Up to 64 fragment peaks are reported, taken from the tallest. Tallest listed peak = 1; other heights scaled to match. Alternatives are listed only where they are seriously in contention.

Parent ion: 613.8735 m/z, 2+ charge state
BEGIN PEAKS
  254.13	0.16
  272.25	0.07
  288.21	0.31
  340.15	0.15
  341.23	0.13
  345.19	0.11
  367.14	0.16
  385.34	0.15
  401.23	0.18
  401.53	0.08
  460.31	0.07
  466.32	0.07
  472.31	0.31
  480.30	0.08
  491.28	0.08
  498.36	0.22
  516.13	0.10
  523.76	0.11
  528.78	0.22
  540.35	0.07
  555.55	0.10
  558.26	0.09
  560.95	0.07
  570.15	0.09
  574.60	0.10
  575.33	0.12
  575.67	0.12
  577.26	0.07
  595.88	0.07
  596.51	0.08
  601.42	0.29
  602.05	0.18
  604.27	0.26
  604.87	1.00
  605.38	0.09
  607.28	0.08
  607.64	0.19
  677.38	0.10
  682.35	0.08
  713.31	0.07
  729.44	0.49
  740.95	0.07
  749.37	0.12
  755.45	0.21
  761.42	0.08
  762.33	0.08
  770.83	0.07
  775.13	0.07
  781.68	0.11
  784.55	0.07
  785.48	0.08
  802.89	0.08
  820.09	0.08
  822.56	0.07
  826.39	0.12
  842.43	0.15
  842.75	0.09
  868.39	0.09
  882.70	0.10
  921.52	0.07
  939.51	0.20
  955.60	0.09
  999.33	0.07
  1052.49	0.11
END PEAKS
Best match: VATLLQEALLR
Posterior probability: 0.99
Precursor mass error: -5.7 ppm; Intensity explained: 52%; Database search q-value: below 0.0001; Source protein: Uncharacterized protein (AB1Y20_016041, A0AB34K2M5); Protein's organism: Prymnesium parvum; Measured neutral mass: 1225.732 Da; Stretches of unproven order: V1-A2
Fragment ions: {"254.13": "b3-H2O", "272.25": "b3", "288.21": "y2", "367.14": "b4-H2O", "385.34": "b4", "401.23": "y3", "472.31": "y4", "480.30": "b5-H2O", "498.36": "b5", "528.78": "y9 2+", "601.42": "y5", "604.87": "parent-H2O 2+", "729.44": "y6", "755.45": "b7", "826.39": "b8", "842.43": "y7", "921.52": "b9-H2O", "939.51": "b9", "955.60": "y8", "1052.49": "b10"}

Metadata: Biological source: Prymnesium parvum. Recorded for this sample: strain: 12B1; material: lyophilized cell pellet; extract: tryptic peptides (urea/SDS lysate). Enzyme: trypsin. How were the spectra acquired? On Orbitrap Fusion, using CID. Expect fragment mass errors of up to 0.5 m/z.